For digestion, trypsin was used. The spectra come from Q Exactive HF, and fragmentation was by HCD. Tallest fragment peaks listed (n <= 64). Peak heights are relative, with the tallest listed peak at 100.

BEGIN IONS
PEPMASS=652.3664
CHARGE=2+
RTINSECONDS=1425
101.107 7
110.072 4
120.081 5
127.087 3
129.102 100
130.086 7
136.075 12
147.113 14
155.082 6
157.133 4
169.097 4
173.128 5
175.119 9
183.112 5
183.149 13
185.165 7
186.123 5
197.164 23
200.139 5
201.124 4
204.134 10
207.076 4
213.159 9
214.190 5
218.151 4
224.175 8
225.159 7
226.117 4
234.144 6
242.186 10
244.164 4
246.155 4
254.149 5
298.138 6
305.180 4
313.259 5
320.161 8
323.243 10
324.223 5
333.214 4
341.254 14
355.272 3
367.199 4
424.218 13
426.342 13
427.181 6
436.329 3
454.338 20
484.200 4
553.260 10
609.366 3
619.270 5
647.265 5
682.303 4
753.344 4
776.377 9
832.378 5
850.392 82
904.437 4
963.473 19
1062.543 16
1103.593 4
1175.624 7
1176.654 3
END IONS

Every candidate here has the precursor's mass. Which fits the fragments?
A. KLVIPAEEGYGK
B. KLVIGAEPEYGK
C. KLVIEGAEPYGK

Candidate A. The number of matched b and y ions is 14 for A, 10 for B and 10 for C.

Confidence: 99%
Fragment annotation: 147.113 y1, 204.134 y2, 367.199 y3, 424.218 y4, 553.260 y5, 682.303 y6, 753.344 y7, 850.392 y8, 963.473 y9, 1062.543 y10, 1175.624 y11, 242.186 b2, 341.254 b3, 454.338 b4, 129.102 y1-H2O, 130.086 y1-NH3, 186.123 y2-H2O, 832.378 y8-H2O, 224.175 b2-H2O, 225.159 b2-NH3, 323.243 b3-H2O, 436.329 b4-H2O, 101.107 a1, 214.190 a2, 313.259 a3, 426.342 a4, 169.097 int. PA, 185.165 int. LV-CO, 213.159 int. LV, 298.138 int. PAE, 427.181 int. PAEE, 484.200 int. PAEEG, 647.265 int. PAEEGY, 136.075 imm(Y)